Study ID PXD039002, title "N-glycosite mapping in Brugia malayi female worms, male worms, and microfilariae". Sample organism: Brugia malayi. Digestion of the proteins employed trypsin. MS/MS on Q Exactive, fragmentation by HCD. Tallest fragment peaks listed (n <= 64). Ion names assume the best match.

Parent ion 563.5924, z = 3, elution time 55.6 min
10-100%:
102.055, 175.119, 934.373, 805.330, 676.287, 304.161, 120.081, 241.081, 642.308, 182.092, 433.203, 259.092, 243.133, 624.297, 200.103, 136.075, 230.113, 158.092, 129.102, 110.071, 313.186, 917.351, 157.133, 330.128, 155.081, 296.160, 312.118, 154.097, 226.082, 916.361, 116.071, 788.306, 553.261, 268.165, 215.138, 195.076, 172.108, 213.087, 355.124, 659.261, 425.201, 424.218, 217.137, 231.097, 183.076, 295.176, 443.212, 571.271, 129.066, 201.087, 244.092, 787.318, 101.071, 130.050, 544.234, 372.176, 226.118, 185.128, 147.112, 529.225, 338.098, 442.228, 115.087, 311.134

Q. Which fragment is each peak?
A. y1 +R = 175.12 | y2 +E = 304.16 | y3 +E = 433.20 | y5 +NE = 676.29 | y6 +E = 805.33 | y7 +E = 934.37 | b2 +QA = 200.10 | b3 +I = 313.19 | b4 +E = 442.23 | b5 +E = 571.27 | b6 +A = 642.31 | y1-NH3 = 158.09 | y4-H2O = 544.23 | y5-NH3 = 659.26 | y6-H2O = 787.32 | y6-NH3 = 788.31 | y7-H2O = 916.36 | y7-NH3 = 917.35 | b2-H2O = 182.09 | b2-NH3 = 183.08 | b3-H2O = 295.18 | b3-NH3 = 296.16 | b4-H2O = 424.22 | b4-NH3 = 425.20 | b5-H2O = 553.26 | b6-H2O = 624.30 | a1 = 101.07 | a2 = 172.11 | internal-AI-CO = 157.13 | internal-AI = 185.13 | internal-EA = 201.09 | internal-IE-CO = 215.14 | internal-EN-H2O = 226.08 | internal-EE-CO = 231.10 | internal-EE-H2O = 241.08 | internal-IE = 243.13 | internal-EN = 244.09 | internal-EE = 259.09 | internal-EEA-H2O = 312.12 | internal-EEA = 330.13 | internal-IEE = 372.18 | internal-AIEE = 443.21 | immonium E = 102.06

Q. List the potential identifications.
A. {"QAIEEAIEENEEER": "99%"}

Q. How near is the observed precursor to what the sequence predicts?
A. The calculated m/z is 563.5918, so the error is +1.0 ppm.